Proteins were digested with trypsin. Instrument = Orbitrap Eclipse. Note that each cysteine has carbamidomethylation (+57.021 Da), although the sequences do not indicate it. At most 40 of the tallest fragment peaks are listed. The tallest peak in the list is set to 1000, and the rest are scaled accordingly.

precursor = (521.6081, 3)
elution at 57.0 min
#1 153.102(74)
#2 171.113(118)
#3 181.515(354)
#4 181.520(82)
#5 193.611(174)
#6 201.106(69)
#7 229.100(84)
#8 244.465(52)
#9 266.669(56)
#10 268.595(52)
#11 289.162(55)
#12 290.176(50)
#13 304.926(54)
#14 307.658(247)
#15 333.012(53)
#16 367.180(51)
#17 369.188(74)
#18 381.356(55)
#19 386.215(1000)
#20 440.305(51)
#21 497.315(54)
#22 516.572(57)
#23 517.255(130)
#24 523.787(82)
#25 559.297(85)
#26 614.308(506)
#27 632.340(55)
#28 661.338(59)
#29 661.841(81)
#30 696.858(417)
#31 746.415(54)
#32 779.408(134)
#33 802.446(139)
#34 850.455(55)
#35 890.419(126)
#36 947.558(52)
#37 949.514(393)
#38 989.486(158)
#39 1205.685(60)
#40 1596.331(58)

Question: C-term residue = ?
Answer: Arginine, symbol R.

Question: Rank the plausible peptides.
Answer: GLAGFKVEFPMPGGR [99%]

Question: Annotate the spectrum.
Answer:
386.215	y4+
614.308	y6+
696.858	y13++
949.514	b9+
307.658	y6++
193.611	y4++
989.486	y9+
802.446	b8+
517.255	y5+
890.419	y8+
171.113	b2+
559.297	y10++
229.100	int. PM
523.787	b10++
661.841	y12++ isotope
153.102	b2-H2O+
369.188	y4-NH3+
201.106	int. PM-CO
661.338	y12++
289.162	y3+

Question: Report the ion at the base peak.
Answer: The ion y4+ accounts for m/z 386.215: the last 4 residues (PGGR), charge 1+.

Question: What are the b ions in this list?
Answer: b2, b8, b9 and b10.

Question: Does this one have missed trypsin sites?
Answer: 1 left uncut: after K6.

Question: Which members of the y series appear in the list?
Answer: y3, y4, y5, y6, y8, y9, y10, y12 and y13.